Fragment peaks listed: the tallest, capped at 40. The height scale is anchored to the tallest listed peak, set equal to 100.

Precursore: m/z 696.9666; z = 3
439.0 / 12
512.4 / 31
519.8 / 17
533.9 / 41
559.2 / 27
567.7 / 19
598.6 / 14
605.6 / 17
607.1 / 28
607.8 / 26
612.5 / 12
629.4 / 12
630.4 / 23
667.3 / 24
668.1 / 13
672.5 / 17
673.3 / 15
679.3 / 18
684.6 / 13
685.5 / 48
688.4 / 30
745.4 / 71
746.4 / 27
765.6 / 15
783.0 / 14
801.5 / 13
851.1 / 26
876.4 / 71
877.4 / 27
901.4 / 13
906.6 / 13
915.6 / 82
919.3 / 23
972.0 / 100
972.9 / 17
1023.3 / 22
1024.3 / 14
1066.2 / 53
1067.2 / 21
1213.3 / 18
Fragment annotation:
- 559.2: y5
- 630.4: y6 +A
- 745.4: y7 +D
- 876.4: y8 +M
- 439.0: y8^2
- 1023.3: y9 +F
- 512.4: y9^2
- 919.3: b7
- 1066.2: b8 +F
- 533.9: b8^2
- 1213.3: b9 +F
- 607.1: b9^2
- 765.6: b12^2 +MDA
- 915.6: b15^2 +NNA
- 972.0: b16^2 +I
- 746.4: y7 iso1
- 877.4: y8 iso1
- 1024.3: y9 iso1
- 1067.2: b8 iso1
Rank 1: M(+15.99)MTYFDNFFMDANNAIK
Posterior probability: 60%
Other candidates: MM(+15.99)TYFDNFFMDANNAIK 30%
The doubt is over which residue is modified.
Measured neutral mass: 2087.878 Da

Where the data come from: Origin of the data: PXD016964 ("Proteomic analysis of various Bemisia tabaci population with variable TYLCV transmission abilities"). The sample comes from Bemisia tabaci. Recorded for this sample: material: whole adult insects; medium: cotton seedlings. Peptides were generated by digestion with trypsin. Mass spectrometer used: LTQ Orbitrap Velos. Expect fragment mass errors of up to 0.5 m/z.